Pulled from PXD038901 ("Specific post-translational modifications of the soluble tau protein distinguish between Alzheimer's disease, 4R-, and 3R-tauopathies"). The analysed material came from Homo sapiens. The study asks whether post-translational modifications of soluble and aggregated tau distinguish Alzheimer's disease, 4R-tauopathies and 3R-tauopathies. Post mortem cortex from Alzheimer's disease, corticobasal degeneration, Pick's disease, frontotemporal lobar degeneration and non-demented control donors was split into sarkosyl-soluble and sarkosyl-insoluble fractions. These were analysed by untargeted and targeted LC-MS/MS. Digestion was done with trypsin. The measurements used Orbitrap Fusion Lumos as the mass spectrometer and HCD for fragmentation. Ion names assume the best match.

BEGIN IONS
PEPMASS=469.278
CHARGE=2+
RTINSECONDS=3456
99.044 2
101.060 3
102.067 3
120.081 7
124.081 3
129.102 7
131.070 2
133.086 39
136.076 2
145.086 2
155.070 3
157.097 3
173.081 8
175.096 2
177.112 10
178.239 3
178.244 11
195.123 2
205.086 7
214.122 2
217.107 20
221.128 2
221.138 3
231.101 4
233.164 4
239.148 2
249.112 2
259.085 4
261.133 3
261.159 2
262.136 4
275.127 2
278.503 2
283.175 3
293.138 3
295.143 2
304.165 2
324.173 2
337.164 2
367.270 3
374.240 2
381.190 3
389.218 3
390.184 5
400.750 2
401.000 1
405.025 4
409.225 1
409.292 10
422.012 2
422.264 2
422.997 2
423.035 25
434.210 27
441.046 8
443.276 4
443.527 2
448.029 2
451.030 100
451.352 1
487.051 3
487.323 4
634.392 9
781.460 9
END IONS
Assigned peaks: 374.24 (y3) | 487.32 (y4) | 634.39 (y5) | 781.46 (y6) | 157.10 (b1) | 304.17 (b2) | 129.10 (a1) | 120.08 (imm F)
Suggested sequence: [+43.0058]-LFFLQVK
Probability correct: 40%
Other contenders: none
Measured neutral mass: 936.541 Da